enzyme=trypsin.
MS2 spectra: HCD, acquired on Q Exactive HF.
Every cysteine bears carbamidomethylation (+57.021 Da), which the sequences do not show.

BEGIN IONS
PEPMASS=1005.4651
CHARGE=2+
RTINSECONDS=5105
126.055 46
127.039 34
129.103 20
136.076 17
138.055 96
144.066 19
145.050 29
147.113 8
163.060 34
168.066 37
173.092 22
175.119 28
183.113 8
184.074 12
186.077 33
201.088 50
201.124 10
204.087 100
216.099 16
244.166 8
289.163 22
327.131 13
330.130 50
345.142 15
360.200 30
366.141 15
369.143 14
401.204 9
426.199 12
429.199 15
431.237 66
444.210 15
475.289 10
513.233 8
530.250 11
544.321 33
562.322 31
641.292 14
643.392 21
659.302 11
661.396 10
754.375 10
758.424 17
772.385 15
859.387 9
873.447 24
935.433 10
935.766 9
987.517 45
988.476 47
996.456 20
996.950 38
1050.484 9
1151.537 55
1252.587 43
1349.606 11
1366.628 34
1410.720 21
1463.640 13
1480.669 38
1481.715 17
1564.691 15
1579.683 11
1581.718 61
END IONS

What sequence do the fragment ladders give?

Neutral mass 2008.916 Da (precursor m/z 1005.4651, 2+).

y series from the C-terminal end, starting value H2O + H+ (19.018):
y1 175.119: +156.101 = R
y2 289.163: +114.044 = N
y3 360.200: +71.037 = A
y4 431.237: +71.037 = A
y5 544.321: +113.084 = L/I
y6 643.392: +99.071 = V
y7 758.424: +115.032 = D
y8 873.447: +115.023 = D
y9 988.476: +115.029 = D
y10 1151.537: +163.061 = Y
y11 1252.587: +101.050 = T
y12 1366.628: +114.041 = N
y13 1480.669: +114.041 = N
y14 1581.718: +101.049 = T
Remainder from the last y ion to MH+: 428.20 = residues left unassigned

The b-ion series, read from the N-terminus, with a start of 1.007 (one proton):
b2 201.088: +200.081 = a gap consistent with A + E
b3 330.130: +129.042 = E
b4 429.199: +99.069 = V
b5 530.250: +101.051 = T
b ion 859.387: +329.137 = residues left unassigned
b ion 1579.683: +720.296 = residues left unassigned

So far the sequence reads [200.081]EVTNNTYDDDVLAANR, with masses in place of the unread parts. Each L may be isoleucine.

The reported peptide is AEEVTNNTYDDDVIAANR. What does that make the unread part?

200.081: AE, 200.080 by calculation
Calculated mass 2008.897 Da; observed 2008.916 Da.

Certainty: 99%
Identified fragments: 136.076 [imm. Y]; 173.092 [a2]; 175.119 [y1]; 183.113 [internal-VT-H2O]; 201.088 [b2]; 201.124 [internal-VT]; 216.099 [internal-TN]; 289.163 [y2]; 330.130 [b3]; 360.200 [y3]; 401.204 [a4]; 429.199 [b4]; 431.237 [y4]; 444.210 [internal-EVTN]; 530.250 [b5]; 544.321 [y5]; 643.392 [y6]; 758.424 [y7]; 859.387 [b8]; 873.447 [y8]; 988.476 [y9]; 996.456 [precursor-H2O++]; 996.950 [precursor-NH3++]; 1151.537 [y10]; 1252.587 [y11]; 1349.606 [y12-NH3]; 1366.628 [y12]; 1463.640 [y13-NH3]; 1480.669 [y13]; 1564.691 [y14-NH3]; 1579.683 [b14]; 1581.718 [y14]